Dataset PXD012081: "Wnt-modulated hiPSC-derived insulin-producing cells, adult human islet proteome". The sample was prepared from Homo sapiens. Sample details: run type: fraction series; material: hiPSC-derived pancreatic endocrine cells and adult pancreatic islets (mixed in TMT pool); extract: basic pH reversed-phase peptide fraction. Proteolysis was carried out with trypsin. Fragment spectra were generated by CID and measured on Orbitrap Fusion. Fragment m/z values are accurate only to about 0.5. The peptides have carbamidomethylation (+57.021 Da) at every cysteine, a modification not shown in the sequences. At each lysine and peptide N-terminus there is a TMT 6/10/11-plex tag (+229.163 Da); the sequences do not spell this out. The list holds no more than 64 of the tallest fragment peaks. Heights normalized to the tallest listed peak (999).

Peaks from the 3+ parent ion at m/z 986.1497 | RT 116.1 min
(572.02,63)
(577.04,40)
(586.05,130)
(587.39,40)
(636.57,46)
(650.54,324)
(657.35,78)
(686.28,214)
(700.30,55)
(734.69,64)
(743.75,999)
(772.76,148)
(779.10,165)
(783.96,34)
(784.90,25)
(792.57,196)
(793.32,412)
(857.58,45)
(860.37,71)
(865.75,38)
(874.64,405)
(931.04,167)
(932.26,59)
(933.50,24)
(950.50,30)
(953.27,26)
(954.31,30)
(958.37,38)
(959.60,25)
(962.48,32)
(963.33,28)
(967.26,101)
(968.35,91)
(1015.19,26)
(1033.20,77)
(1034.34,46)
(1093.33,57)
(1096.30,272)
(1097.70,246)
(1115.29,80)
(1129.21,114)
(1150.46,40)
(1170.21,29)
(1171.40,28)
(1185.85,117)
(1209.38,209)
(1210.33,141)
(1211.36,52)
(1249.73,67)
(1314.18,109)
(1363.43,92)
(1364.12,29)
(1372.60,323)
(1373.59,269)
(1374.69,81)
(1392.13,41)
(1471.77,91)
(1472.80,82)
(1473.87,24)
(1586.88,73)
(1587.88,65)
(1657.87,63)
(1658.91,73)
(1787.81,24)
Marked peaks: 586.05 b8^2, 650.54 b9^2, 657.35 b4, 700.30 y6, 743.75 b11^2, 793.32 b12^2, 874.64 b13^2, 931.04 b14^2, 962.48 y17^2, 967.26 y9, 1033.20 b7, 1034.34 b7 iso1, 1096.30 y10, 1129.21 b18^2, 1150.46 y20^2, 1170.21 b8, 1185.85 b19^2, 1209.38 y11, 1210.33 y11 iso1, 1249.73 b20^2, 1363.43 b22^2, 1372.60 y12, 1373.59 y12 iso1, 1471.77 y13, 1472.80 y13 iso1, 1657.87 y15, 1658.91 y15 iso1
Possible sequences: {"VVNDDCTHEADVYIEN[-17.0265]GIIQQVGR": 0.70, "something unlisted": 0.30}
Measured neutral mass: 2955.427 Da